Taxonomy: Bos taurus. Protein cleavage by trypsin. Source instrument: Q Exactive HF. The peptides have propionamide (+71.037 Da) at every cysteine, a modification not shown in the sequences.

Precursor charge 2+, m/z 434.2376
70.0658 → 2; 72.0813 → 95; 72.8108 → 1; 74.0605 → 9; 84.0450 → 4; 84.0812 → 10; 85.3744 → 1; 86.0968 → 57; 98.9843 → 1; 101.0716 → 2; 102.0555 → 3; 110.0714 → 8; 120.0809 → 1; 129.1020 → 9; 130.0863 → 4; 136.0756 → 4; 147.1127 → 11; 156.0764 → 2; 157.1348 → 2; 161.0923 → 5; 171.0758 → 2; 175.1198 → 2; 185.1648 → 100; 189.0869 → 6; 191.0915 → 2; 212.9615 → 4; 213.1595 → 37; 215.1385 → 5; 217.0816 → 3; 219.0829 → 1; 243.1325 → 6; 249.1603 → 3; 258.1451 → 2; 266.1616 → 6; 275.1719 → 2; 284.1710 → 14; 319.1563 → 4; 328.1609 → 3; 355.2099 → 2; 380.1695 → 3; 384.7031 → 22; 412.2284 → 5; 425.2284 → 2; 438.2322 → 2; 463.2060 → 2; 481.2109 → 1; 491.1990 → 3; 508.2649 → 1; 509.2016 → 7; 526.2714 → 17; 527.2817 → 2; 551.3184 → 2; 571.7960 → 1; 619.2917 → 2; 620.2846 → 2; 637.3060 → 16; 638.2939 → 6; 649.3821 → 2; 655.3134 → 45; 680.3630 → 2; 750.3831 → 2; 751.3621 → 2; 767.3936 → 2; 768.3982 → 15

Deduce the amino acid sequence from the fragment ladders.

The precursor ion (m/z 434.2376, charge 2+) has a neutral mass of 866.461 Da.

y ladder, read from the C-terminal end, beginning with water plus a proton (19.018):
y1 147.1127: +128.0949 = K
y2 284.1710: +137.0583 = H
y3 355.2099: +71.0389 = A
y4 412.2284: +57.0185 = G
y5 526.2714: +114.0430 = N
y6 655.3134: +129.0420 = E
y7 768.3982: +113.0848 = L/I
Gap from the last y ion to MH+: 99.07 = V

The peptide in the match is VLENGAHK, at 866.461 Da by calculation. The masses do not tell L from I, so that choice is not read from the ladders.

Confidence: confident
Marked peaks:
V immonium: 72.0813
E-H2O immonium: 84.0450
K-NH3 immonium: 84.0812
L/I immonium: 86.0968
E immonium: 102.0555
H immonium: 110.0714
y1-H2O: 129.1020
y1-NH3: 130.0863
y1: 147.1127
a2: 185.1648
b2: 213.1595
internal LE-CO: 215.1385
internal LE: 243.1325
y2-H2O: 266.1616
y2: 284.1710
y6-H2O^2+: 319.1563
y6^2+: 328.1609
y3: 355.2099
internal NGAH: 380.1695
y7^2+: 384.7031
y4: 412.2284
precursor-H2O^2+: 425.2284
b4-H2O: 438.2322
y5: 526.2714
y6-H2O: 637.3060
y6-NH3: 638.2939
y6: 655.3134
y7-H2O: 750.3831
y7: 768.3982